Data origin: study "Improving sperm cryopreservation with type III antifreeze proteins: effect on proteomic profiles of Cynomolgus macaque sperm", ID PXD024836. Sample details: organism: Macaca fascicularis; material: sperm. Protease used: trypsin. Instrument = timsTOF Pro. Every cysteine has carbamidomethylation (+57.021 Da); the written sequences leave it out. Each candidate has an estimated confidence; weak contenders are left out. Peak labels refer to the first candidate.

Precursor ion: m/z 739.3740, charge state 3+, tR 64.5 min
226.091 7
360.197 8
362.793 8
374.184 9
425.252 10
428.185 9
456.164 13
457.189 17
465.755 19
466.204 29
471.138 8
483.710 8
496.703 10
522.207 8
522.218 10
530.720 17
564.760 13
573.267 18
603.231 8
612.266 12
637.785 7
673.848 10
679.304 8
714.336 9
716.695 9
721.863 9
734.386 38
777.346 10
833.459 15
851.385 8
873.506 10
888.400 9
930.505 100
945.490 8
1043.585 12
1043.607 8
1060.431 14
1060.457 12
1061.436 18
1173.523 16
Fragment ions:
360.20,y_3
457.19,b_8-H2O^2+
465.76,y_8^2+
466.20,b_8^2+
522.22,b_9-NH3^2+
530.72,b_9^2+
734.39,y_6
833.46,y_7
930.51,y_8
1043.61,y_9
1060.46,b_9
1173.52,b_10
Possible identities:
* FAADHFNQEILPVFLNANR (confidence 90%)
Modified residues: none
Chemical formula: C102H150N28O28
Precursor mass error: -7.8 ppm
Share of listed intensity explained: 51%
Bond coverage: 7 of 18
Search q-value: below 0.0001
Observed mass: 2215.100 Da
Order not fixed by the main ion series: F1-Q8, F14-N16, A17-R19